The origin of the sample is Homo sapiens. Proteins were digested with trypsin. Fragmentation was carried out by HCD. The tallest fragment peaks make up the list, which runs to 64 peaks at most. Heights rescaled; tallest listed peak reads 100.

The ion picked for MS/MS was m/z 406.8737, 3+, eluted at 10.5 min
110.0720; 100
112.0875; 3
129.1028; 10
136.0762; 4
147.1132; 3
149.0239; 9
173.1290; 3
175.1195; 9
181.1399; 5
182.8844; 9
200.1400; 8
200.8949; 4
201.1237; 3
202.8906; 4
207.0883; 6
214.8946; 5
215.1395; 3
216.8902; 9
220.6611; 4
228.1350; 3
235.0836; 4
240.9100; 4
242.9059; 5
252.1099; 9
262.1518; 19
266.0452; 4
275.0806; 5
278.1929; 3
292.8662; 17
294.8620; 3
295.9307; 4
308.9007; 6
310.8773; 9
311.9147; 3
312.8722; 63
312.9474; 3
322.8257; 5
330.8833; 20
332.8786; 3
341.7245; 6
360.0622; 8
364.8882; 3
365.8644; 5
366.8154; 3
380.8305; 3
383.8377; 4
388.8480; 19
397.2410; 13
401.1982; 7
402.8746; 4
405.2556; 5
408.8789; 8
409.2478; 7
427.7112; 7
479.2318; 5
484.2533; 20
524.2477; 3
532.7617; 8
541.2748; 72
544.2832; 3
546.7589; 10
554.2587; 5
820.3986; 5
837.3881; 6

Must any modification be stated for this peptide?
No modifications to list.

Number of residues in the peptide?
Its length is 10 residues.

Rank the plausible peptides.
HNLSGRYESR (prob. 0.99)

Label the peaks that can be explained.
- imm(H), 110.0720
- y9(2+), 541.2748
- y8(2+), 484.2533
- y2, 262.1518
- b2, 252.1099
- y1, 175.1195
- int(NL-CO), 200.1400
- y9-NH3(2+), 532.7617
- y7(2+), 427.7112
- precursor-NH3(3+), 401.1982
- y7-NH3, 837.3881
- y4, 554.2587
- b8(2+), 479.2318
- b2-NH3, 235.0836
- imm(Y), 136.0762
- int(LS-CO), 173.1290
- int(LS), 201.1237
- imm(R-NH3), 112.0875
- int(NL), 228.1350

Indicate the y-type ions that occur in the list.
y1, y2, y4, y7, y8 and y9.

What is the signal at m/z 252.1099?
The peak at m/z 252.1099 is assigned to b2, which represents the first 2 residues (HN), charge 1+.